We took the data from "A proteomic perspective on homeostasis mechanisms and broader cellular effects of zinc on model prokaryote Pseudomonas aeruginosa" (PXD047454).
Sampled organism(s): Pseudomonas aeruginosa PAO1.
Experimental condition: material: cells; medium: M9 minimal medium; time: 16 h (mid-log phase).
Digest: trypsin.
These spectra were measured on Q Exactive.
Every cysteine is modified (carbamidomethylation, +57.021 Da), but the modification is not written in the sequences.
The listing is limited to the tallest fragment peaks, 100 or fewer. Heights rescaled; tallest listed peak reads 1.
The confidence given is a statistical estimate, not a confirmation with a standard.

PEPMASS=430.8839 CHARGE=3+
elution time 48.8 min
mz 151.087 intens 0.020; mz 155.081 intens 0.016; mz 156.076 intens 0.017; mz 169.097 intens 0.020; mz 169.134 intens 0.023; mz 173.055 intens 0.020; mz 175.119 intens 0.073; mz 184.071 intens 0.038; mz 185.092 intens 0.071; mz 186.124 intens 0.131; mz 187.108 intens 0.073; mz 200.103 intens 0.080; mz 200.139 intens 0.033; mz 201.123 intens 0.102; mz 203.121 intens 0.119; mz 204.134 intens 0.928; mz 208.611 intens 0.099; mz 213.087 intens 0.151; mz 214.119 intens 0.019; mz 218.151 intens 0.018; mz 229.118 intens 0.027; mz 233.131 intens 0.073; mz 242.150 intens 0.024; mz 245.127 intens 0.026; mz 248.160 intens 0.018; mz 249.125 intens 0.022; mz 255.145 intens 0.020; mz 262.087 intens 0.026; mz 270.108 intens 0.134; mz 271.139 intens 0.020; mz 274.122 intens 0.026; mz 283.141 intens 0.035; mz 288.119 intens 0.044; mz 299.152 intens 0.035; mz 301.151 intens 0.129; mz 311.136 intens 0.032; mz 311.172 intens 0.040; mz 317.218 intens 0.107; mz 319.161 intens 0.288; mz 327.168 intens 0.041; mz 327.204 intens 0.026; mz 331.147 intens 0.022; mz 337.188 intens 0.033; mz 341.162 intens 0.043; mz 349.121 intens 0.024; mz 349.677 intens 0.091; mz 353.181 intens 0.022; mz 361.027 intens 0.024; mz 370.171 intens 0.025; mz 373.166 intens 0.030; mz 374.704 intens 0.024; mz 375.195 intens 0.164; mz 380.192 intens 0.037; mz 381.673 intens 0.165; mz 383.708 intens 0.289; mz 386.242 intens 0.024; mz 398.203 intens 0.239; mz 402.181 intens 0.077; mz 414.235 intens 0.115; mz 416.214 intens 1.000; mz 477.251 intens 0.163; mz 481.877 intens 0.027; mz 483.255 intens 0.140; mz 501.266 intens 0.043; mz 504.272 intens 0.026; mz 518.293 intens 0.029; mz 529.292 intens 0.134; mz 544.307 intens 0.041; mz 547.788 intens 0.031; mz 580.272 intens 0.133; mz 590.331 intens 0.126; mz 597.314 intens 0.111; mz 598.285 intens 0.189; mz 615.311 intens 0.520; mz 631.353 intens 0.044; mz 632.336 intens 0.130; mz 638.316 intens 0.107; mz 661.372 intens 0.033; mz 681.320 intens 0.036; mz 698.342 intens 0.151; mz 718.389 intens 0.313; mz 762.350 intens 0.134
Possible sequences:
1) KGDLSNM(ox)IPDGK [99%]
Modifications: oxidation on M7
Matched intensity: 59%
Bond coverage: 9 of 11
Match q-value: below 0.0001
Protein's organism: Pseudomonas aeruginosa
Measured neutral mass: 1289.630 Da
Peaks accounted for: {"b2-NH3": 169.097, "internal-GD": 173.055, "internal-PD-CO": 185.092, "b2": 186.124, "y2-NH3": 187.108, "internal-LS": 201.123, "y2": 204.134, "y4++": 208.611, "internal-PD": 213.087, "internal-DL": 229.118, "internal-NM(ox)": 262.087, "internal-PDG": 270.108, "b3-H2O": 283.141, "b6-H2O++": 299.152, "b3": 301.151, "y3": 319.161, "internal-SNM(ox)": 349.121, "b7-NH3++": 373.166, "b7++": 381.673, "a4": 386.242, "y4-H2O": 398.203, "b4": 414.235, "y4": 416.214, "b5-H2O": 483.255, "b5": 501.266, "b6-NH3": 598.285, "b6": 615.311, "b7": 762.350}